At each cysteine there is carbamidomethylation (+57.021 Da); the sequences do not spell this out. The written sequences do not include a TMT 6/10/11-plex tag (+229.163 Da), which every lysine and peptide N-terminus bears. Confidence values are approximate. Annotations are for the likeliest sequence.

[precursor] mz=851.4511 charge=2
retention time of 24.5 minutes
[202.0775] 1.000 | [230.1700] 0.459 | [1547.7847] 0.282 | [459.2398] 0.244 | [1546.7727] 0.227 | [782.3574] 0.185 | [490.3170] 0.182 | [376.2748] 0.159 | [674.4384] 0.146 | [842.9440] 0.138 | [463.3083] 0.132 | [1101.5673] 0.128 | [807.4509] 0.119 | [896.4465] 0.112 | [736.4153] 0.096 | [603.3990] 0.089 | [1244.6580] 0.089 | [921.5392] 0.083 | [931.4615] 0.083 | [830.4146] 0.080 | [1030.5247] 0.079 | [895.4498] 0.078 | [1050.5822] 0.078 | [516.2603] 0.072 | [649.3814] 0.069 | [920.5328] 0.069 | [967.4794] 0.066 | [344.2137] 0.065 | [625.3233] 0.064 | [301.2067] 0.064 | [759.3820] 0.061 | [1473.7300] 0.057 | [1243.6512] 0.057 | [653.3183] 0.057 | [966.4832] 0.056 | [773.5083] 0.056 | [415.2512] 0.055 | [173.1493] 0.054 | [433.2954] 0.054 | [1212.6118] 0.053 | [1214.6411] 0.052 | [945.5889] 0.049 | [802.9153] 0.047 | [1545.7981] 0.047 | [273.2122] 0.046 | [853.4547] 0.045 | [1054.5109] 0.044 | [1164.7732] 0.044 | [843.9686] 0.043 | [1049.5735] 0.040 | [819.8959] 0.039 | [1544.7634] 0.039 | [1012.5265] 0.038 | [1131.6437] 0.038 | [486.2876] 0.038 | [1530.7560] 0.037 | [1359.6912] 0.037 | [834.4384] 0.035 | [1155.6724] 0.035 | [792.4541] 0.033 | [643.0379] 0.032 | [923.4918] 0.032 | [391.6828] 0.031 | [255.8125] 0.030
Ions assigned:
230.1700	intact tag
344.2137	b1
376.2748	y1
391.6828	b5(2+)
459.2398	b2
463.3083	y2
516.2603	b3
625.3233	a4
649.3814	y3
653.3183	b4
736.4153	y4
782.3574	b5
807.4509	y5
842.9440	parent-NH3(2+)
895.4498	b6
920.5328	y6
966.4832	b7
967.4794	b7+i
1049.5735	y7
1243.6512	y9
Hits:
* NDGHELASWSK: 99%
Theoretical neutral mass: 1700.8888 Da; Mass error: -0.7 ppm; Matched intensity: 36%; Precursor neutral mass: 1700.888 Da; Order not fixed by the main ion series: none

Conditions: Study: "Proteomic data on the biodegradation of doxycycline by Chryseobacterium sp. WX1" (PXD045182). The specimen is from Chryseobacterium sp. P567. The sample: strain: WX1; material: cells; time: 24 h; medium: doxycycline degradation medium. Enzyme used for proteolysis: trypsin. Fragmentation by HCD; spectra measured on Orbitrap Exploris 480.